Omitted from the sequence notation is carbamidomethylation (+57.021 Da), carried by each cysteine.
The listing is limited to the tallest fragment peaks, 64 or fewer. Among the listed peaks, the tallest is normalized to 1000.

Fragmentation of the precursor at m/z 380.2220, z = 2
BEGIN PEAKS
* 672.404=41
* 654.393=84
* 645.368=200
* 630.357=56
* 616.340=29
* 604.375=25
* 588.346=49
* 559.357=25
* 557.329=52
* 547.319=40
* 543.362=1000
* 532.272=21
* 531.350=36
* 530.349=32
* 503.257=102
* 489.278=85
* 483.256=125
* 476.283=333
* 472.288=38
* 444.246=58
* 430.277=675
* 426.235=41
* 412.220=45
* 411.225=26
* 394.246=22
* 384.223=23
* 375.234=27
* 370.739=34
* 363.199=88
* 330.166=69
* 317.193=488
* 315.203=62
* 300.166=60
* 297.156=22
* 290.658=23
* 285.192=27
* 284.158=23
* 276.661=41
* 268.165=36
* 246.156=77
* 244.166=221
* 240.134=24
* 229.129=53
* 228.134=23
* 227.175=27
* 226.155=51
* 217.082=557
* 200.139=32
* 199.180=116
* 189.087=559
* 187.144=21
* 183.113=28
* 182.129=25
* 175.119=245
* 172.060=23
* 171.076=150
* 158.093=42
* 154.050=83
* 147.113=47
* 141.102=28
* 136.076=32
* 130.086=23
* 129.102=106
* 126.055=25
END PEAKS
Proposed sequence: SELIAAR (confidence 50%); else SELLAAR (confidence 50%)
The sequence fits with Ile and with Leu.
Matched peaks, assuming the first:
  175.119 y1
  246.156 y2
  317.193 y3
  430.277 y4
  543.362 y5
  672.404 y6
  217.082 b2
  330.166 b3
  158.093 y1-NH3
  229.129 y2-NH3
  300.166 y3-NH3
  654.393 y6-H2O
  189.087 a2
  199.180 int(LI-CO)
  227.175 int(LI)

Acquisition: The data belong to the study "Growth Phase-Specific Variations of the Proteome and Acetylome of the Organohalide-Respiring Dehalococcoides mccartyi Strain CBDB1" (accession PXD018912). Origin (species): Dehalococcoides mccartyi CBDB1. Enzymatic digestion was performed using trypsin.